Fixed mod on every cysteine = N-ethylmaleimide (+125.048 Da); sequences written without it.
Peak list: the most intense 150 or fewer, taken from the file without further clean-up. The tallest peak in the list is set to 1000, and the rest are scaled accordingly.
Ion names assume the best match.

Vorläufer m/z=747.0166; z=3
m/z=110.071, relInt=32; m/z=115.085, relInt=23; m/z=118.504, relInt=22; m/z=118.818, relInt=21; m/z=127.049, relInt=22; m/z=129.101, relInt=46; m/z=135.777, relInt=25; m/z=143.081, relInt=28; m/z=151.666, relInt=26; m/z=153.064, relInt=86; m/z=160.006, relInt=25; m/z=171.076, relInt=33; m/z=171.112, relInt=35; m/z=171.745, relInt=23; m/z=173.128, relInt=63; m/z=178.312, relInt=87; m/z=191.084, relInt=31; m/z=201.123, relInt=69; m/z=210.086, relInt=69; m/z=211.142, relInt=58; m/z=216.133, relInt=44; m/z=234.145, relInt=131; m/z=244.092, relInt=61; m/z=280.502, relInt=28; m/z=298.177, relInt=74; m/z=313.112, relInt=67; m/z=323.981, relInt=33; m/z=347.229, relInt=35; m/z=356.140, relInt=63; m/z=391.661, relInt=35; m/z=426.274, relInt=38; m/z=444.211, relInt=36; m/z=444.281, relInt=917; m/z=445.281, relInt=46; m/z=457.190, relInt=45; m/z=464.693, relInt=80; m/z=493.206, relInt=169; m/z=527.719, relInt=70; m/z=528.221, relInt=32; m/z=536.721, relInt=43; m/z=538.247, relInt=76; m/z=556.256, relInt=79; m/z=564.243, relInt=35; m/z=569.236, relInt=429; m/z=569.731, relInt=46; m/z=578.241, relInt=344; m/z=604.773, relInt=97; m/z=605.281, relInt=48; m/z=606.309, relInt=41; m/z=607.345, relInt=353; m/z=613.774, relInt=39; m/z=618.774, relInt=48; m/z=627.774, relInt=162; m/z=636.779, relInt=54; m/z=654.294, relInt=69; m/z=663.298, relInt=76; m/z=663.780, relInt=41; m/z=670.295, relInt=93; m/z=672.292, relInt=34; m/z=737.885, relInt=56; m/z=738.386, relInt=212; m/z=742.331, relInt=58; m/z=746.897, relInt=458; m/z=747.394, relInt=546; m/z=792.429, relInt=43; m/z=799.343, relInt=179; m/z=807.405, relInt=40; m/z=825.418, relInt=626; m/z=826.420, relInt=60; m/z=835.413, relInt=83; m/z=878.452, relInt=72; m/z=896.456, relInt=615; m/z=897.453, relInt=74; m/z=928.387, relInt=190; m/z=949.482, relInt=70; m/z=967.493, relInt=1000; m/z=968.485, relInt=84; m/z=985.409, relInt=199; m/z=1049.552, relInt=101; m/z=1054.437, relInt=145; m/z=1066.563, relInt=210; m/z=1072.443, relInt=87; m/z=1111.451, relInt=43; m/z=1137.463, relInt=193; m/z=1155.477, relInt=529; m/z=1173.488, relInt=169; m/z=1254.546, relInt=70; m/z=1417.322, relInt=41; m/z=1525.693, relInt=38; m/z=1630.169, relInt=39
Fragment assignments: 110.071 immonium H | 115.085 int AA-CO | 129.101 y_1-H2O | 143.081 int AA | 171.112 int VA | 173.128 int TV-CO | 191.084 a_2 | 201.123 int TV | 211.142 int PL | 216.133 y_2-H2O | 234.145 y_2 | 244.092 int NE | 298.177 int PLS | 347.229 y_3 | 356.140 b_3 | 391.661 b_7-NH3++ | 426.274 y_4-H2O | 444.211 int TVNE | 444.281 y_4 | 445.281 y_4 isotope | 457.190 b_4 | 464.693 b_8++ | 493.206 b_9++ | 527.719 b_10-H2O++ | 528.221 b_10-H2O++ isotope | 536.721 b_10++ | 538.247 b_5-H2O | 556.256 b_5 | 578.241 b_11-H2O++ | 607.345 y_5 | 627.774 b_12-H2O++ | 636.779 b_12++ | 663.298 b_13-H2O++ | 663.780 b_13-NH3++ | 670.295 b_6 | 672.292 b_13++ | 738.386 y_6 | 742.331 b_15-H2O++ | 799.343 b_7 | 807.405 y_7-H2O | 825.418 y_7 | 826.420 y_7 isotope | 878.452 y_8-H2O | 896.456 y_8 | 897.453 y_8 isotope | 928.387 b_8 | 949.482 y_9-H2O | 967.493 y_9 | 985.409 b_9 | 1054.437 b_10-H2O | 1066.563 y_10 | 1072.443 b_10 | 1155.477 b_11-H2O | 1173.488 b_11 | 1254.546 b_12-H2O
Ranking:
* SMHTVNEEGSTVAASMYPLSK 0.99
Precursor error: -0.8 ppm; Share of listed intensity explained: 72%; Bonds covered: 17 of 20; Neutral mass: 2238.028 Da

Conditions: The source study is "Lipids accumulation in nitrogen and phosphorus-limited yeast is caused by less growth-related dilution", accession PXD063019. Species in the dataset: Yarrowia lipolytica and Rhodotorula toruloides. Sample details: strain: IFO0880; material: cells; method: label-free data-dependent acquisition, Orbitrap Fusion Lumos. The proteins had been digested by trypsin. Acquired with HCD fragmentation.